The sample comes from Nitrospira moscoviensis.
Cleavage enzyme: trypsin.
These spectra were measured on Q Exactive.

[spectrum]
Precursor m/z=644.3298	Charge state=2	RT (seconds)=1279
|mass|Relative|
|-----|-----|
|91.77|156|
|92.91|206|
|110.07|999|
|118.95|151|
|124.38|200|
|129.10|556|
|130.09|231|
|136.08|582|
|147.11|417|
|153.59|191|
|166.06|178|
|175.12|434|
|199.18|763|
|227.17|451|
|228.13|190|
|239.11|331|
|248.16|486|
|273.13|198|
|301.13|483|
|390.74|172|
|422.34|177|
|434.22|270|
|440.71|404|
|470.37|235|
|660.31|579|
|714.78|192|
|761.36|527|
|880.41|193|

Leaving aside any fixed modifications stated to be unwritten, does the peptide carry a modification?
No modifications to list.

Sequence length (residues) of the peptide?
The peptide has 11 residues.

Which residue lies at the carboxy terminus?
Lysine, written K.

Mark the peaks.
110.07 is Imm-H, 129.10 is y1-H2O, 130.09 is y1-NH3, 136.08 is Imm-Y, 147.11 is y1, 199.18 is a2, 227.17 is b2, 239.11 is internal HT, 248.16 is y2, 273.13 is y5-H2O(2+), 301.13 is internal YH, 434.22 is y4, 440.71 is y8-H2O(2+), 660.31 is y6, 761.36 is y7, 880.41 is y8-H2O

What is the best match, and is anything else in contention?
1. LIYHTPEGETK, secure